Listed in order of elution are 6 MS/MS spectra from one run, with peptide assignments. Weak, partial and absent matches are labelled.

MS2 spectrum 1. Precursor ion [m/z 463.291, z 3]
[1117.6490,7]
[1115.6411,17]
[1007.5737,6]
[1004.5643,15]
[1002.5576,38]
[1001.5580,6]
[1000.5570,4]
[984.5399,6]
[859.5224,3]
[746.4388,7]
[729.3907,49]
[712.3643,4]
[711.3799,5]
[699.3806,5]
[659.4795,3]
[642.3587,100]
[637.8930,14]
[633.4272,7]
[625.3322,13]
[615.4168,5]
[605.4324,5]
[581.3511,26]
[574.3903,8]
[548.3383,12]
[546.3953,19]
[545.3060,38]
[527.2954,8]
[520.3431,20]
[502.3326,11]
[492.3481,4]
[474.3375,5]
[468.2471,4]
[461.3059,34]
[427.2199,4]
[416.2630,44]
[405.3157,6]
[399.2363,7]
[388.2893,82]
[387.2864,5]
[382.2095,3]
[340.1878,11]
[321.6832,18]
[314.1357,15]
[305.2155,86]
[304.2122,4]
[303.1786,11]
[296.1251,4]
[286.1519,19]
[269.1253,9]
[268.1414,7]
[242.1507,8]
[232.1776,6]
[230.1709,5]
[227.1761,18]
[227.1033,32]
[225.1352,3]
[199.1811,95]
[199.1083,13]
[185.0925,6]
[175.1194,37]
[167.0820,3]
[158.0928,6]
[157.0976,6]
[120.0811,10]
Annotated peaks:
mz,ion
157.0976,SP-28 internal
158.0928,y(1)-17
167.0820,SP-18 internal
175.1194,y(1)
185.0925,SP internal
199.1083,PE-28 internal
199.1811,a(2)
227.1033,PE internal
227.1761,b(2)
242.1507,IQ internal
286.1519,y(2)-17
296.1251,SPE-18 internal
303.1786,y(2)
305.2155,cleaved tag
314.1357,SPE internal
321.6832,y(5)^2
340.1878,PEI internal
399.2363,y(3)-17
416.2630,y(3)
427.2199,SPEI internal
468.2471,PEIQ internal
492.3481,K(tmtpro)S-28 internal
502.3326,K(tmtpro)S-18 internal
520.3431,K(tmtpro)S internal
527.2954,y(4)-18
545.3060,y(4)
546.3953,LK(tmtpro) internal
581.3511,y(7)^2
615.4168,LK(tmtpro)S-18 internal
625.3322,y(5)-17
633.4272,LK(tmtpro)S internal
637.8930,y(8)^2
642.3587,y(5)
659.4795,b(3)
711.3799,y(6)-18
712.3643,y(6)-17
729.3907,y(6)
746.4388,K(tmtpro)SPE internal
Matches:
1. ILK(tmtpro)SPEIQR 99%
Backbone bonds with an ion: 8 of 8
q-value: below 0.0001
Protein's organism: Mus musculus

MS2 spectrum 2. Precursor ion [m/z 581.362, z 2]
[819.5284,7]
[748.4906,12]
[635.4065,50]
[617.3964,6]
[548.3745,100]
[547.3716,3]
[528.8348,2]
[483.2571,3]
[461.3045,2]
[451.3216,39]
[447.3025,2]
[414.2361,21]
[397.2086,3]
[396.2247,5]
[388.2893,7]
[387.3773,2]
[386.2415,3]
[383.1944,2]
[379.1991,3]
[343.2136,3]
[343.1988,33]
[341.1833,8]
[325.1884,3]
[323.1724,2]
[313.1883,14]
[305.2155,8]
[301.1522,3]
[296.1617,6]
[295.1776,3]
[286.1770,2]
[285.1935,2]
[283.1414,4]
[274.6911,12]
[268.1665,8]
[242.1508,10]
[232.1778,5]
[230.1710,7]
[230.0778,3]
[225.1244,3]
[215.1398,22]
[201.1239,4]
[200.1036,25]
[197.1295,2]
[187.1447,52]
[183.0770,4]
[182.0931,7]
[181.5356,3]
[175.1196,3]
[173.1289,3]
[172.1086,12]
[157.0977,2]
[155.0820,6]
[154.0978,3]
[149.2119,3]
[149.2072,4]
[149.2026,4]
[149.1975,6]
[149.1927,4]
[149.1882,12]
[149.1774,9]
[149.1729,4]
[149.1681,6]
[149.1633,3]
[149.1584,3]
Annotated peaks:
mz,ion
172.1086,QA-28 internal
173.1289,IS-28 internal
187.1447,a(2)
197.1295,b(2)-18
200.1036,QA internal
201.1239,IS internal
215.1398,b(2)
242.1508,LQ internal
305.2155,cleaved tag
313.1883,LQA internal
325.1884,b(3)-18
343.1988,b(3)
386.2415,a(4)
396.2247,b(4)-18
397.2086,b(4)-17
414.2361,b(4)
451.3216,y(1)
548.3745,y(2)
617.3964,y(3)-18
635.4065,y(3)
748.4906,y(4)
819.5284,y(5)
Matches:
1. TLQAISPK(tmtpro) 99%
Backbone bonds with an ion: 6 of 7
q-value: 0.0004
Protein's organism: Mus musculus

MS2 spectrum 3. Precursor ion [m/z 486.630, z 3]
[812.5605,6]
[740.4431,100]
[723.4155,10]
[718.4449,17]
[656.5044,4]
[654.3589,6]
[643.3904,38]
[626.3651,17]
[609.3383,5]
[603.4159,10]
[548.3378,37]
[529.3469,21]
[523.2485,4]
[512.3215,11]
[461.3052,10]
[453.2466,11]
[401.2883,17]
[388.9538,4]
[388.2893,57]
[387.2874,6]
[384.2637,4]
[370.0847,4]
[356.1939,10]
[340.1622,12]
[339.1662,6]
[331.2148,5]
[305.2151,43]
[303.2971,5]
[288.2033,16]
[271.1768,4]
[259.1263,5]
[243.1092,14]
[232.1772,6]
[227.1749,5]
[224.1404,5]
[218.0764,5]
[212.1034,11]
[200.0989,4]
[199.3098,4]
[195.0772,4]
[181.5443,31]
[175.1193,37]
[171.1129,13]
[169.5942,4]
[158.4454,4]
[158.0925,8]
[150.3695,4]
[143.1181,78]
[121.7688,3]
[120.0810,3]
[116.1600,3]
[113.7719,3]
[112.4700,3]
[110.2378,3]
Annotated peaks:
mz,ion
143.1181,a(2)
158.0925,y(1)-17
171.1129,b(2)
175.1193,y(1)
212.1034,PN internal
227.1749,LI internal
243.1092,NQ internal
271.1768,y(2)-17
288.2033,y(2)
305.2151,cleaved tag
340.1622,PNQ internal
356.1939,NQL internal
384.2637,y(3)-17
401.2883,y(3)
453.2466,PNQL internal
512.3215,y(4)-17
529.3469,y(4)
548.3378,K(tmtpro)D internal
603.4159,b(3)
626.3651,y(5)-17
643.3904,y(5)
718.4449,b(4)
723.4155,y(6)-17
740.4431,y(6)
Matches:
1. GLK(tmtpro)DPNQLIR 99%
Backbone bonds with an ion: 8 of 9
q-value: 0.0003
Protein's organism: Mus musculus

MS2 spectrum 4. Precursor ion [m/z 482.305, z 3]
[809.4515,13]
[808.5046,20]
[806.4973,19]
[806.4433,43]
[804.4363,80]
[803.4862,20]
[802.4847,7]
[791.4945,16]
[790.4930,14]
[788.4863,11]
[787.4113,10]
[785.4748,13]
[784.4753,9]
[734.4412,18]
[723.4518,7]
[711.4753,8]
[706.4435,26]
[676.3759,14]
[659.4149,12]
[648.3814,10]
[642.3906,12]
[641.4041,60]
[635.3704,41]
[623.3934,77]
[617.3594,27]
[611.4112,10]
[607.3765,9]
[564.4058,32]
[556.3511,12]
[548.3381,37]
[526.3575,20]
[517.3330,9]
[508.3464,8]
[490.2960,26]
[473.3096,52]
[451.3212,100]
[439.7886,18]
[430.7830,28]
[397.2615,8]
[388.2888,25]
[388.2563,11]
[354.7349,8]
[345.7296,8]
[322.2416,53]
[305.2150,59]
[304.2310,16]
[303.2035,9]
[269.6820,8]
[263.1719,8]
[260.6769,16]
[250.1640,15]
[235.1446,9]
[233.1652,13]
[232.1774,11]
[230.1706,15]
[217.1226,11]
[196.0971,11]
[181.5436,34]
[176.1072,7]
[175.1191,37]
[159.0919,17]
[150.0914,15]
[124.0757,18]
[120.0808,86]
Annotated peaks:
mz,ion
120.0808,imm. F
305.2150,cleaved tag
397.2615,y(4)-17^2
451.3212,y(1)
548.3381,b(2)
564.4058,y(2)
607.3765,a(3)
617.3594,b(3)-18
635.3704,b(3)
706.4435,a(4)
711.4753,y(3)
734.4412,b(4)
Matches:
1. K(tmtpro)DSVFIK(tmtpro) 75%
2. none of these 25%

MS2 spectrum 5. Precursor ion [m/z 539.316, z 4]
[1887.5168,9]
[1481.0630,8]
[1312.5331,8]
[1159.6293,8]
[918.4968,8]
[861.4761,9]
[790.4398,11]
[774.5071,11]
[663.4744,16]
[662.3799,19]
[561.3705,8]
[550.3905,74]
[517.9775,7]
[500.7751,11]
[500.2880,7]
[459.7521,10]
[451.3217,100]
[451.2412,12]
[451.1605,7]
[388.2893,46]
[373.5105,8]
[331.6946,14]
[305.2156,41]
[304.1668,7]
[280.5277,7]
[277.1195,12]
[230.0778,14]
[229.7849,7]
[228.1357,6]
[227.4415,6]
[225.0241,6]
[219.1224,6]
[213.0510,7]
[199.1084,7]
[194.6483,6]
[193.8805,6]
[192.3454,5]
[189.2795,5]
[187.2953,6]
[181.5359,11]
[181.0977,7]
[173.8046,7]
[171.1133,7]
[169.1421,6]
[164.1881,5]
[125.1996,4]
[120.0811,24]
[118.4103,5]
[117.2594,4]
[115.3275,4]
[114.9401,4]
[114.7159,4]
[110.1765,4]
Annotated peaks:
mz,ion
120.0811,imm. F
171.1133,PT-28 internal
181.0977,PT-18 internal
199.1084,PT internal
213.0510,b(2)-17
228.1357,AGV internal
230.0778,b(2)
277.1195,FE internal
304.1668,GVF internal
305.2156,cleaved tag
331.6946,b(3)^2
451.2412,b(6)-17^2
451.3217,y(1)
459.7521,b(6)^2
500.7751,b(7)-17^2
550.3905,y(2)
561.3705,K(tmtpro)Q internal
662.3799,b(3)
663.4744,y(3)
790.4398,b(4)
861.4761,b(5)
918.4968,b(6)
Matches:
1. DNK(tmtpro)QAGVFEPTIVK(tmtpro) 99%
Backbone bonds with an ion: 8 of 13
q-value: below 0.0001
Protein's organism: Mus musculus

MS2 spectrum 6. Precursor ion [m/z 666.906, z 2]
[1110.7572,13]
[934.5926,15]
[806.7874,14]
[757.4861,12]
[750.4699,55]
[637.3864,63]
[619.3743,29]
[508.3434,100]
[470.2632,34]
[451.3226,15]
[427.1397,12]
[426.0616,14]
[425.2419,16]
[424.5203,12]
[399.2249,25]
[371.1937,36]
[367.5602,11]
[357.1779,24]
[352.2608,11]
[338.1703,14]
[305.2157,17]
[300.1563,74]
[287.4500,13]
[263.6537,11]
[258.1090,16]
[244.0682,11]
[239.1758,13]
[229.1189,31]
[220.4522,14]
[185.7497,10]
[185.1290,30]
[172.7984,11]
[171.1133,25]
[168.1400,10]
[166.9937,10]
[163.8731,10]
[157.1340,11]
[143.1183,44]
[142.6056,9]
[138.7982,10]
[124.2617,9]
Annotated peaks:
mz,ion
143.1183,a(2)
157.1340,AL-28 internal
171.1133,b(2)
185.1290,AL internal
229.1189,LD internal
300.1563,LDA internal
305.2157,cleaved tag
399.2249,b(4)
451.3226,y(1)
470.2632,b(5)
508.3434,y(2)
619.3743,y(3)-18
637.3864,y(3)
750.4699,y(4)
934.5926,y(6)
Matches:
1. AVLDALLEGK(tmtpro) 99%
Backbone bonds with an ion: 7 of 9
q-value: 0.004

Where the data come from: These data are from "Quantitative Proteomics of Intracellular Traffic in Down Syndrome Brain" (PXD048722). The origin of the sample is Mus musculus. Cortex synaptic (Triton-insoluble) fraction; urea/thiourea extraction, barocycler trypsin digestion, TMTpro 16plex labelling, high-pH reversed-phase fractionation with concatenation; nanoLC C18 on Orbitrap Eclipse with FAIMS (CV -45/-60/-75), HCD MS2. The sample: strain: Ts65Dn x B6C3F1 offspring; material: cerebral cortex synaptic fraction; extract: Triton-insoluble synaptic fraction. The protease here was trypsin.